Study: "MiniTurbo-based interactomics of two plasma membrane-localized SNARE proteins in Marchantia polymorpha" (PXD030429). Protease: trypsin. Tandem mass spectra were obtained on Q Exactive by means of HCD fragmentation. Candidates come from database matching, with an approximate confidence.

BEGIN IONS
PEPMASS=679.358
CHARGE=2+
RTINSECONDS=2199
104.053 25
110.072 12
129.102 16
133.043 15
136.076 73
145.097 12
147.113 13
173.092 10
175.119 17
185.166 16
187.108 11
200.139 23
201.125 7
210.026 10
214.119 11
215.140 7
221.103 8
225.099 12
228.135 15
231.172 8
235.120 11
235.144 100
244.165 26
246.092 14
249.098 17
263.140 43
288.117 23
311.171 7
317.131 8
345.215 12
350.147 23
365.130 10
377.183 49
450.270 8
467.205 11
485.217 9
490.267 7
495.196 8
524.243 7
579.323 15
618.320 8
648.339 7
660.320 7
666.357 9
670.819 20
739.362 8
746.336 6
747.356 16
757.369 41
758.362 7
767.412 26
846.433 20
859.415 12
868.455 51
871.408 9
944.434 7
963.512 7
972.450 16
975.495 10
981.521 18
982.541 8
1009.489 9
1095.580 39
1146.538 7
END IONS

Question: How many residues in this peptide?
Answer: Its length is 12 residues.

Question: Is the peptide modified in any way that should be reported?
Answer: No, there is none to report.

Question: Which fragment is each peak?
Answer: 147.11 (y1 +K), 244.17 (y2 +P), 345.22 (y3 +T), 579.32 (y5 +PH), 666.36 (y6 +S), 767.41 (y7 +T), 868.46 (y8 +T), 1095.58 (y10 +NL), 263.14 (b2 +YV), 377.18 (b3 +N), 490.27 (b4 +L), 129.10 (y1-18), 648.34 (y6-18), 859.42 (b8-17), 235.14 (a2), 200.14 (int(NL-28)), 214.12 (int(VN)), 215.14 (int(LT)), 228.14 (int(NL)), 235.12 (int(PH)), 110.07 (Imm-H), 136.08 (Imm-Y)

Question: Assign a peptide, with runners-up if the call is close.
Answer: YVNLTTSPHTPK (confidence 99%)

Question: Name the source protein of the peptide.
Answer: Protein arginine N-methyltransferase domain-containing protein (Mp_5g14740, A0AAF6BIF2), residues 588 to 599 (other genes whose proteins hold it: 1).

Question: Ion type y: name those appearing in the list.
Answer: y1, y2, y3, y5, y6, y7, y8 and y10.

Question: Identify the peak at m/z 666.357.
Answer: Identity of m/z 666.357: y6 - the last 6 residues (SPHTPK), charge 1+.

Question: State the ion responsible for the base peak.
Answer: m/z 235.144 represents a2, namely the first 2 residues (YV), charge 1+, minus CO.